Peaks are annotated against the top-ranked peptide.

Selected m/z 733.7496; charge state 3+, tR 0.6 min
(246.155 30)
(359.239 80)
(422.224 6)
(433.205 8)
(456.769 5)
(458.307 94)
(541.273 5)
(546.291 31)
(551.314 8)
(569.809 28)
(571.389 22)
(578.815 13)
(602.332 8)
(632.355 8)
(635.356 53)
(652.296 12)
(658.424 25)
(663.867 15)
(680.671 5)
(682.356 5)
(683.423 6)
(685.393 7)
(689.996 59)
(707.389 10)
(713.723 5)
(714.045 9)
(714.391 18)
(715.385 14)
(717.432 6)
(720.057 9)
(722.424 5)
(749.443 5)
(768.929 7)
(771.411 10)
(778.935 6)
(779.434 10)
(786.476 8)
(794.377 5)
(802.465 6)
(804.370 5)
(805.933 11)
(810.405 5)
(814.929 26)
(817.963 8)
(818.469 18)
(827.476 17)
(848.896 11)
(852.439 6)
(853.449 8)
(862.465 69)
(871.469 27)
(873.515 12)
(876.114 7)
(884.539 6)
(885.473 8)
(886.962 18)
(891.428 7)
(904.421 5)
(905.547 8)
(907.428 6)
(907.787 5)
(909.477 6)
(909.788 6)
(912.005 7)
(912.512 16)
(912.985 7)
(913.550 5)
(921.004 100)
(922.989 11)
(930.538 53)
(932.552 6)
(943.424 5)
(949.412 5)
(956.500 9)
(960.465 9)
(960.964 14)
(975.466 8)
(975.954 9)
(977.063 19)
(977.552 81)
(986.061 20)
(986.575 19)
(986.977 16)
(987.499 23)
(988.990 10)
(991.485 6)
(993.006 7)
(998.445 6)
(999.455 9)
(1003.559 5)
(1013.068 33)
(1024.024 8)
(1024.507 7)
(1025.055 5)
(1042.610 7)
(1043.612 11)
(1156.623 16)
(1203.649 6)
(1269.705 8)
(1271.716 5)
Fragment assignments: {"246.155": "y(2) +AR", "359.239": "y(3) +I", "458.307": "y(4) +V", "571.389": "y(5) +L", "658.424": "y(6) +S", "786.476": "y(7) +Q", "873.515": "y(8) +S", "930.538": "y(9) +G", "1043.612": "y(10) +L", "827.476": "y(16)²⁺", "986.061": "y(19)²⁺ +GFL", "433.205": "b(4)", "546.291": "b(5) +L", "885.473": "b(8) +PEI", "956.500": "b(9) +A", "1156.623": "b(11) +SL", "1269.705": "b(12) +L", "912.512": "y(9)-H2O", "456.769": "y(9)-H2O²⁺", "818.469": "y(16)-H2O²⁺", "977.063": "y(19)-H2O²⁺", "977.552": "y(19)-NH3²⁺"}
ID: VEGFLPEIASLLGSQSLVIAR, confident, 99%
Chemical formula: C100H167N25O30 | Precursor mass error: -1.9 ppm | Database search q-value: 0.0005 | Residues the ladder does not order: V1-E2, G3-F4, P6-I8, S10-L11, A20-R21

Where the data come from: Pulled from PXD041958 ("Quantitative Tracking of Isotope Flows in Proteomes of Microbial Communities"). Conditions of this sample: organism: acid mine drainage microbial community; material: biofilm; time: time point 0; setting: laboratory bioreactor, 40 °C, aerobic. enzyme=trypsin. The instrument was LTQ Orbitrap Velos, and the fragmentation method was CID.